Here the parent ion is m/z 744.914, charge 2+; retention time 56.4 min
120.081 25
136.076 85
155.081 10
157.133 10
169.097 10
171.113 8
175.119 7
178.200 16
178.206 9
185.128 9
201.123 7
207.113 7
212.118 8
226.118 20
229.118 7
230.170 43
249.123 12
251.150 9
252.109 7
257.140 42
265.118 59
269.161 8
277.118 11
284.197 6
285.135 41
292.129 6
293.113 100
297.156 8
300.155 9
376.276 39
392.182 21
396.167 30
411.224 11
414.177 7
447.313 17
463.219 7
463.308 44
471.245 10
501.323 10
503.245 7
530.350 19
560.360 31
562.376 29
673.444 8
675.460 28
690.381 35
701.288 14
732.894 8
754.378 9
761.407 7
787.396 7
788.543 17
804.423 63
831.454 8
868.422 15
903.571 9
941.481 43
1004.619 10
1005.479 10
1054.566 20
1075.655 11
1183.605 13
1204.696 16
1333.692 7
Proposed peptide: HFEATDILVSK(+229.16) (0.99)
Modifications: a TMT 6/10/11-plex tag on K11
Calculated mass: 1487.8187 Da
Matched intensity: 33%
Backbone bonds with an ion: 9 of 10
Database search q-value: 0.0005
Species: Mus musculus
Stretches of unproven order: H1-F2
Peak identities:
376.276	y_1
463.308	y_2
562.376	y_3
675.460	y_4
788.543	y_5
903.571	y_6
1004.619	y_7
1075.655	y_8
1204.696	y_9
285.135	b_2
414.177	b_3
701.288	b_6
396.167	b_3-H2O
257.140	a_2
120.081	immonium F
230.170	cleaved tag

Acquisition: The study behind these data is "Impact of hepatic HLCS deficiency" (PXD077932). The sample material stems from Mus musculus. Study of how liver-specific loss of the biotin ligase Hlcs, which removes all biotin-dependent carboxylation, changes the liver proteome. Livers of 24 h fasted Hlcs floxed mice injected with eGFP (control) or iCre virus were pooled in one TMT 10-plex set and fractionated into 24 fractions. Recorded for this sample: run type: fraction series; material: liver; genotype: Hlcs floxed; time: 24 h fasted; tmt mix: eGFP-injected control and iCre-injected Hlcs liver knockout; fraction: 15. Digestion of the proteins employed trypsin. Mass spectrometer: Orbitrap Fusion Lumos. Fragmentation method: HCD.